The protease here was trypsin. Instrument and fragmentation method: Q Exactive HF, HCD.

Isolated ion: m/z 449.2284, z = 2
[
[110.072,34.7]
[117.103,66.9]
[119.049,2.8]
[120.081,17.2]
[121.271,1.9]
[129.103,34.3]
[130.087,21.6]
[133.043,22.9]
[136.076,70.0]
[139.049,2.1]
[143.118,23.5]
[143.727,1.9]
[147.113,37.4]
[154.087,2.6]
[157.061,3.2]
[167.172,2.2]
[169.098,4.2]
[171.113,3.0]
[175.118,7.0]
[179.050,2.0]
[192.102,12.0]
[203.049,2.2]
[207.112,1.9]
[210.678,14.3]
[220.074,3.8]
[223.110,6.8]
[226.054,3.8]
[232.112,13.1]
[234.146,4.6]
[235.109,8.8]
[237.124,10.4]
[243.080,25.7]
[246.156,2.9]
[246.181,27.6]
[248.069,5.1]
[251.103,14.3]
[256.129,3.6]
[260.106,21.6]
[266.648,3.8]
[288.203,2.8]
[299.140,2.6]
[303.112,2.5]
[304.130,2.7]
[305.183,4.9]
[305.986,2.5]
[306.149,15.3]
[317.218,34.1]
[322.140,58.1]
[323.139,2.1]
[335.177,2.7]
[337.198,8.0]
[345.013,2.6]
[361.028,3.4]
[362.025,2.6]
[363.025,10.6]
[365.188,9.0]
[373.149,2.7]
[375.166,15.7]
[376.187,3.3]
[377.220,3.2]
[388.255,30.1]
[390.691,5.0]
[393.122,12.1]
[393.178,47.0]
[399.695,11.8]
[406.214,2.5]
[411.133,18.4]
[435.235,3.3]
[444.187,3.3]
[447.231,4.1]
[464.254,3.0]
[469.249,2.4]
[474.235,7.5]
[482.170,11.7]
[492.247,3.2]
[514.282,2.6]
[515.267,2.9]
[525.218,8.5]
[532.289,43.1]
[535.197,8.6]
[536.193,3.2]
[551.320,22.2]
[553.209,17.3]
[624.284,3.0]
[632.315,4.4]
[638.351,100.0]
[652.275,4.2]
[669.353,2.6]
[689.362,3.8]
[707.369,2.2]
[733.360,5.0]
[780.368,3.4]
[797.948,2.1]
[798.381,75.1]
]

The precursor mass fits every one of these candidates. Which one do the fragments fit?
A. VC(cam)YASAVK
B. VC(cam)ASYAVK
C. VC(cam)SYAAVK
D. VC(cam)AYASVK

Final answer: C, VC(cam)SYAAVK. How many b and y ions match? 8 for A, 8 for B, 10 for C and 7 for D.

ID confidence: secure
Peak labels: y1 147.113; y2 246.181; y3 317.218; y4 388.255; y5 551.320; y6 638.351; y7 798.381; y7^2 399.695; b2 260.106; b6 652.275; y1-H2O 129.103; y1-NH3 130.087; y7-H2O 780.368; y7-H2O^2 390.691; a2 232.112; a6 624.284; int. SYA-H2O 304.130; int. SYA 322.140; int. C(cam)SY-H2O 393.122; int. SYAA 393.178; int. C(cam)SY 411.133; int. C(cam)SYA 482.170; Imm-C(cam) 133.043; Imm-Y 136.076